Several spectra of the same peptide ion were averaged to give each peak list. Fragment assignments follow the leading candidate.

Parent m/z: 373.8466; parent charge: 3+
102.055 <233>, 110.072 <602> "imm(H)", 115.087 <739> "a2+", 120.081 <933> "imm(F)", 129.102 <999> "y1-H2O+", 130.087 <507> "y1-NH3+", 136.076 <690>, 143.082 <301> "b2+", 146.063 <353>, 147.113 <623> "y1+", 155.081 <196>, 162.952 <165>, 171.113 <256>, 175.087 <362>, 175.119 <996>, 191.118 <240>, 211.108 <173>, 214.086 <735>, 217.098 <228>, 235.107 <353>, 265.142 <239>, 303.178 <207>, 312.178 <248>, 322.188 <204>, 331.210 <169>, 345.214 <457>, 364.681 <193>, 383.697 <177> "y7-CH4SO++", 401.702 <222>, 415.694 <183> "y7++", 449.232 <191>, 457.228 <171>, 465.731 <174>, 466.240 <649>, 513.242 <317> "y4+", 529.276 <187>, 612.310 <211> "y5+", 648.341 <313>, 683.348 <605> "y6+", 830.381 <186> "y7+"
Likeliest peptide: AAFM[+15.9949]AVDNHK 99%
Modifications: oxidation on M4
Share of listed intensity explained: 43%
Cleavages seen: 6 of 9

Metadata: Species: Escherichia coli. These are HCD spectra.